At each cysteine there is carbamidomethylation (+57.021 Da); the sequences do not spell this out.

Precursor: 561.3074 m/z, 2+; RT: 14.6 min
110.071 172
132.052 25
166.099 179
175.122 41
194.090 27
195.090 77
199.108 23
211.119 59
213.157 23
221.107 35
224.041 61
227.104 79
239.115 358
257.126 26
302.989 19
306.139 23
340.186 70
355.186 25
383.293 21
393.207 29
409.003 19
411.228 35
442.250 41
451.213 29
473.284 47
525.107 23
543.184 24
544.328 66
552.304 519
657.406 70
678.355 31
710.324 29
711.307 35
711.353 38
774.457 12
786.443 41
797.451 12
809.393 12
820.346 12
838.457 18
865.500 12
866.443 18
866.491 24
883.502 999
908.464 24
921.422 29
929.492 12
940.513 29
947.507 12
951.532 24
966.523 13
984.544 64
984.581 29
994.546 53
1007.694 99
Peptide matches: {"HTPEIAQGLR": "99%"}
Modifications: none
Matched intensity: 70%
Precursor neutral mass: 1120.600 Da
Order not shown by the fragments: Q7-L9
What each peak is:
| m/z | ion |
|---|---|
| 110.071 | immonium H |
| 175.122 | y1+ |
| 199.108 | internal TP |
| 211.119 | a2+ |
| 221.107 | b2-H2O+ |
| 227.104 | internal PE |
| 239.115 | b2+ |
| 257.126 | internal AQG |
| 340.186 | internal PEI |
| 442.250 | y8++ |
| 473.284 | y4+ |
| 544.328 | y5+ |
| 552.304 | parent-H2O++ |
| 657.406 | y6+ |
| 786.443 | y7+ |
| 865.500 | y8-H2O+ |
| 883.502 | y8+ |
| 929.492 | b9-H2O+ |
| 947.507 | b9+ |
| 966.523 | y9-H2O+ |
| 984.544 | y9+ |

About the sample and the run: Recorded for this sample: organism: Mycobacterium bovis BCG; medium: Sauton medium; extract: SDS-PAGE gel band, in-gel trypsin digest. The proteins were cleaved with trypsin. Run on TripleTOF 5600.